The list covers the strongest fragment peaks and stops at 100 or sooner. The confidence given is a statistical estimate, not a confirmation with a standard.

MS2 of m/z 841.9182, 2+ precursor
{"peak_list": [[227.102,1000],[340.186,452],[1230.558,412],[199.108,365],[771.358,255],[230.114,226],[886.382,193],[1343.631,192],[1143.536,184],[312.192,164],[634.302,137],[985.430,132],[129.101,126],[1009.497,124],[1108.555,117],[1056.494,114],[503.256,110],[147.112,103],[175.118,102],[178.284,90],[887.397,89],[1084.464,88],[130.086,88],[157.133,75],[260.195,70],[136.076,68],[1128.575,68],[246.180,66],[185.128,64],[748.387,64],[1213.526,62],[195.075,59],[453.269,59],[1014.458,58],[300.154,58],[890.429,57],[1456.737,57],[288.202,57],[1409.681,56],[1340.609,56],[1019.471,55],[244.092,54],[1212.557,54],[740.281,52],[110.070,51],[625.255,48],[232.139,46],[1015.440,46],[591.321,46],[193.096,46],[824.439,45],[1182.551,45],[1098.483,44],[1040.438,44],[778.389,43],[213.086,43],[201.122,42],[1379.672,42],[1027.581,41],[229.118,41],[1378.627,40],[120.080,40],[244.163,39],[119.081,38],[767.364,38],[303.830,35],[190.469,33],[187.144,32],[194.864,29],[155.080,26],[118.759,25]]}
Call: (+26.02)-EALLSSAVDHGSDEVK - 0.90
Precursor mass error: +3.5 ppm; Intensity explained: 60%; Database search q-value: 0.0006; Precursor neutral mass: 1681.822 Da; Order not shown by the fragments: E1-A2, A7-V8, G11-E14
Fragment matches: 110.070 = immonium H, 129.101 = y1-H2O, 130.086 = y1-NH3, 147.112 = y1, 157.133 = int. AL-CO, 185.128 = int. AL, 199.108 = a2, 201.122 = int. LS, 227.102 = b2, 229.118 = int. EV, 246.180 = y2, 312.192 = a3, 340.186 = b3, 453.269 = b4, 634.302 = y6, 771.358 = y7, 886.382 = y8, 1056.494 = y10, 1143.536 = y11, 1212.557 = y12-H2O, 1213.526 = y12-NH3, 1230.558 = y12, 1343.631 = y13, 1456.737 = y14

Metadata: The protease used was trypsin. The spectra come from Orbitrap Fusion Lumos, and fragmentation was by HCD.